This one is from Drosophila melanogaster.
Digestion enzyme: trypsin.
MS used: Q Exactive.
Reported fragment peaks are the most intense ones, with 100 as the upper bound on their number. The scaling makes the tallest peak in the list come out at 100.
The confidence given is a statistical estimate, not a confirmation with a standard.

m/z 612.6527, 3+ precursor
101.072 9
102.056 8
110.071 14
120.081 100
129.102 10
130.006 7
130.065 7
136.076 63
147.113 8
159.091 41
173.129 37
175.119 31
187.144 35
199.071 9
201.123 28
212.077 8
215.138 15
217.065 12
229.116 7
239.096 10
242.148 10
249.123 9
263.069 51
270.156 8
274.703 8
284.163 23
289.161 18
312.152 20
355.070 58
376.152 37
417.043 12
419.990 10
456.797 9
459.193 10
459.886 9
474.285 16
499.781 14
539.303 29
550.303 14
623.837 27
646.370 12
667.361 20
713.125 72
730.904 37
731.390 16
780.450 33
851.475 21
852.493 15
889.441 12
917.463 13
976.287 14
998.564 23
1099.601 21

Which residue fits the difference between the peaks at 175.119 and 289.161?
The difference is 114.042, which corresponds to asparagine (N), residue mass 114.043.

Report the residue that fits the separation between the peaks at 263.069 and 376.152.
The gap comes to 113.083. The residue that fits is leucine or isoleucine (L/I), residue mass 113.084.

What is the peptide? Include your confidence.
M(ox)DITLFTFALQHLNR
Conf.: 99%

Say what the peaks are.
175.119 [y1] | 289.161 [y2] | 539.303 [y4] | 270.156 [y4^2+] | 667.361 [y5] | 780.450 [y6] | 851.475 [y7] | 998.564 [y8] | 499.781 [y8^2+] | 1099.601 [y9] | 550.303 [y9^2+] | 623.837 [y10^2+] | 730.904 [y12^2+] | 263.069 [b2] | 376.152 [b3] | 199.071 [b2-CH4SO] | 312.152 [b3-CH4SO] | 459.193 [b4-H2O] | 187.144 [int. IT-CO] | 201.123 [int. DI-CO] | 215.138 [int. IT] | 229.116 [int. DI] | 242.148 [int. LQ] | 249.123 [int. FT] | 101.072 [immonium Q] | 110.071 [immonium H] | 120.081 [immonium F]